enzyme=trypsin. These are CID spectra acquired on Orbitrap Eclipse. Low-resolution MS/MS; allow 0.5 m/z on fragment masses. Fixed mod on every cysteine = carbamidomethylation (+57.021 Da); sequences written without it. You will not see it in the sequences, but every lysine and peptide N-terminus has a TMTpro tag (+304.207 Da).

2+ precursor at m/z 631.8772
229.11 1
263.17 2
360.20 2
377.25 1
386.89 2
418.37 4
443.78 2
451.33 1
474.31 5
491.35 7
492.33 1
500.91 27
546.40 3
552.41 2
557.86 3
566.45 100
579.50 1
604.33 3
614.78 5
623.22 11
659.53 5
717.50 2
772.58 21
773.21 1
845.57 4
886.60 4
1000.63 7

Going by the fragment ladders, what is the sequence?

Precursor at m/z 631.8772 and 2+, hence neutral mass 1261.740 Da.

Reading the y ions from the C-terminus, with water plus a proton (19.018) as the start:
y2 263.17: +244.15 = a gap (could be D + E, or F + P, or L/I + M, or M(+15.99) + P, in either order)
y3 377.25: +114.08 = N
y4 491.35: +114.10 = N
y5 604.33: +112.98 = L/I
y7 845.57: +241.24 = a gap (could be L/I + Q, in either order)
From the last y ion to the whole peptide (MH+): 417.18 = L/I with the terminal +304.21

b ladder from the N-terminus, baseline proton = 1.007:
b1 418.37: +417.36 = L/I with the terminal +304.21
b2 546.40: +128.03 = Q
b3 659.53: +113.13 = L/I
b4 772.58: +113.05 = L/I
b5 886.60: +114.02 = N
b6 1000.63: +114.03 = N
What remains between the final b ion and the whole peptide (MH+, less water)? 244.11 = a gap (could be D + E, or F + P, or L/I + M, or M(+15.99) + P, in either order)

Combined: LQLLNN<gap 244.15>. These steps give only the mass of each gap. Read L as L or I.

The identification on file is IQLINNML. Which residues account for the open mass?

ML weighs 244.125, for the gap of 244.15.
The whole peptide comes to 1261.739 Da, against 1261.740 measured.

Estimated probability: 0.99
Marked peaks: y2 263.17 | y3 377.25 | b1 418.37 | y4-NH3 474.31 | y4 491.35 | y4 iso1 492.33 | b2 546.40 | y5 604.33 | prec-H2O++ 623.22 | b3 659.53 | b4 772.58 | y7 845.57 | b5 886.60 | b6 1000.63